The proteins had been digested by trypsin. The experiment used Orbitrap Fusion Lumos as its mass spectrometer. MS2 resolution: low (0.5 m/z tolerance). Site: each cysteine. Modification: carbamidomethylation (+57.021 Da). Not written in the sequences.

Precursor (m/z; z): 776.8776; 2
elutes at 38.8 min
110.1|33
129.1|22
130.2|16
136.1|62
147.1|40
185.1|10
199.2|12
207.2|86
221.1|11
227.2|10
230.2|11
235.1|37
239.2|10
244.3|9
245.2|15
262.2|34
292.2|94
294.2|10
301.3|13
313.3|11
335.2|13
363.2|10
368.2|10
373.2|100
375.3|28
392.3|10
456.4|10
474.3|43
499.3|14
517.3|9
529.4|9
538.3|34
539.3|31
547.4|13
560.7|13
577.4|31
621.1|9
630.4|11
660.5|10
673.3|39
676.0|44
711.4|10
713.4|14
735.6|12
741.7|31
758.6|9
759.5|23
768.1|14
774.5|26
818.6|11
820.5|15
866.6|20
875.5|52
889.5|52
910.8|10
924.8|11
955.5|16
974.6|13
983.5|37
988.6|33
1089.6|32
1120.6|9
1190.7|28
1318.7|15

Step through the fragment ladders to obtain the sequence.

Converting the precursor at m/z 776.8776 (2+) to neutral mass gives 1551.741 Da.

y ladder (C-terminus first), start = water + proton (19.018):
y1 147.1: +128.1 = K/Q
y3 373.2: +226.1 = perhaps E + P, or L/I + L/I (order unknown)
y4 474.3: +101.1 = T
y(n) 660.5: +186.2 = perhaps W, or A + D, or E + G, or S + V (order unknown)
y(n) 774.5: +114.0 = N
y(n) 889.5: +115.0 = D
y(n) 988.6: +99.1 = V
y(n) 1089.6: +101.0 = T
y(n) 1190.7: +101.1 = T
y(n) 1318.7: +128.0 = perhaps K/Q, or A + G (order unknown)
Between the last y ion and the whole peptide (MH+): 234.0 = perhaps A + Y, or F + S, or H + P, or M(+15.99) + S (order unknown)

The b-ion series, read from the N-terminus, with a start of 1.007 (one proton):
b2 235.1: +234.1 = perhaps A + Y, or F + S, or H + P, or M(+15.99) + S (order unknown)
b3 292.2: +57.1 = G
b4 363.2: +71.0 = A

Result: [gap 234.1]GATTVDN[gap 186.2]T[gap 226.1](K/Q), incomplete where a mass is shown.

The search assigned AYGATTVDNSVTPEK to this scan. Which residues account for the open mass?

AY accounts for the 234.1 gap (calc. 234.100).
SV accounts for the 186.2 gap (calc. 186.100).
PE accounts for the 226.1 gap (calc. 226.095).
Whole peptide: calculated 1551.742 Da, measured 1551.741.

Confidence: very high
Peak labels: y1-H2O at 129.1, imm. Y at 136.1, y1 at 147.1, a2 at 207.2, b2 at 235.1, b3 at 292.2, a4 at 335.2, b4 at 363.2, y3 at 373.2, y4-H2O at 456.4, y4 at 474.3, b6-H2O at 547.4, y6 at 660.5, y14 2+ at 741.7, prec-H2O 2+ at 768.1, y7 at 774.5, y8 at 889.5, y9 at 988.6, y10 at 1089.6, y11 at 1190.7, y13 at 1318.7